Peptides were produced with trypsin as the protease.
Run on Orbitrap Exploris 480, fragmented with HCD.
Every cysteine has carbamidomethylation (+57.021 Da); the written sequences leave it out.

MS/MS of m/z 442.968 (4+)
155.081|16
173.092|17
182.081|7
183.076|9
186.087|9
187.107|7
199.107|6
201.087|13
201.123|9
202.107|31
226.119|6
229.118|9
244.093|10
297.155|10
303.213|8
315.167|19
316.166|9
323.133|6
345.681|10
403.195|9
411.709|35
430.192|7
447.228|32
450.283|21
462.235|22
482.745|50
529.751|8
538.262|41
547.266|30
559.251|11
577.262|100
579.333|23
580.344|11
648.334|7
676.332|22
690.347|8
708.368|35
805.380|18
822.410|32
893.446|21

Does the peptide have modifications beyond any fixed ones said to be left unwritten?
No, none.

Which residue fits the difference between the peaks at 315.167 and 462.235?
Difference 147.068, in line with phenylalanine (F) (residue mass 147.068).

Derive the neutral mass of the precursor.
1767.843 Da, which is the difference m/z − 1.00728 multiplied by 4.

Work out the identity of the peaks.
* 577.26 = b5
* 482.75 = y8++
* 538.26 = y9-H2O++
* 708.37 = y5
* 411.71 = y6++
* 822.41 = y6
* 447.23 = y7++
* 547.27 = y9++
* 579.33 = y4
* 462.24 = b4
* 676.33 = b6
* 450.28 = y3
* 893.45 = y7
* 315.17 = b3
* 805.38 = b7
* 173.09 = internal-EA-CO
* 201.09 = internal-EA
* 559.25 = b5-H2O
* 244.09 = internal-NE
* 345.68 = y5-H2O++
* 297.16 = b3-H2O
* 186.09 = internal-AN
* 201.12 = internal-VE-CO
* 229.12 = internal-VE
* 403.20 = b7++
* 183.08 = internal-EA-H2O
* 303.21 = y2
* 648.33 = a6
* 430.19 = b8-NH3++

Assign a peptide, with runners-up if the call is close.
KADFDVEAANEEFRK
Confidence: high
Other possibilities: n/a

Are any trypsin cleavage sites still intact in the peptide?
2, namely after K1 and R14.

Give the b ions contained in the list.
b3, b4, b5, b6 and b7.

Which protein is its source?
Uncharacterized protein (RvY_07849, A0A1D1V3N4, Ramazzottius varieornatus), residues 215 to 229.